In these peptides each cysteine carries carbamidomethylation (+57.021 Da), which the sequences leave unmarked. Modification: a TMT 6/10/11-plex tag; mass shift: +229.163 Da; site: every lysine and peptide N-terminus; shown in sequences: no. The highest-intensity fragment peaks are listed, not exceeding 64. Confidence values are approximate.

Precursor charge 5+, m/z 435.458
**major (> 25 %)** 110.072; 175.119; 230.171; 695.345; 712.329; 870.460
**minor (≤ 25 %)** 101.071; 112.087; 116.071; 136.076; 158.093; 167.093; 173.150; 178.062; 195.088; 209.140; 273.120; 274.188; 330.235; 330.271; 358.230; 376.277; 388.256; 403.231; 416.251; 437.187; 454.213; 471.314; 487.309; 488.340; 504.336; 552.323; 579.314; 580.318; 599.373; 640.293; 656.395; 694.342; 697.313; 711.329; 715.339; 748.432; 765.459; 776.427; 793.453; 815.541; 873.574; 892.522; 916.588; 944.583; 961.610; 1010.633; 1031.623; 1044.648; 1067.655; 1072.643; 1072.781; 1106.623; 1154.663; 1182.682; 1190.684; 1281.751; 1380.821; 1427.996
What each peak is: 175.119 = y1, 230.171 = cleaved tag, 110.072 = Imm-H, 358.230 = b1, 793.453 = b5, 1067.655 = y7, 873.574 = y5, 274.188 = y2, 765.459 = a5, 158.093 = y1-NH3, 1281.751 = y9, 1182.682 = y8, 471.314 = b2, 656.395 = b4, 112.087 = Imm-R-NH3, 101.071 = Imm-Q, 1380.821 = y10, 1010.633 = y6, 330.235 = a1, 776.427 = b5-NH3, 403.231 = y3, 892.522 = b6, 599.373 = b3, 1106.623 = b8
Rank 1: QLQGHVVDGHKLEVR (confidence 99%)
PTMs: only the fixed ones | Elemental formula: C90[13C]8H163N27[15N]2O26 | Monoisotopic mass: 2172.2533 Da | Bonds covered: 13 of 14 | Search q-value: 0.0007 | Organism: Homo sapiens | Precursor neutral mass: 2172.254 Da

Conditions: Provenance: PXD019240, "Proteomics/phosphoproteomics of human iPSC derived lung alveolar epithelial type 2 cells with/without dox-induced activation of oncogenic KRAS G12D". The sample originates from Homo sapiens. Sample details: strain: iPSC line with NKX2-1 GFP and SFTPC tdTomato reporters; material: iPSC-derived alveolar epithelial type 2 cells; genotype: doxycycline-inducible KRAS G12D in AAVS1; extract: whole proteome; tmt mix: doxycycline vs vehicle. Digestion of the proteins employed trypsin. Instrument | Q Exactive HF-X. Fragment m/z values are singly charged equivalents where a charge could be assigned, and as recorded otherwise.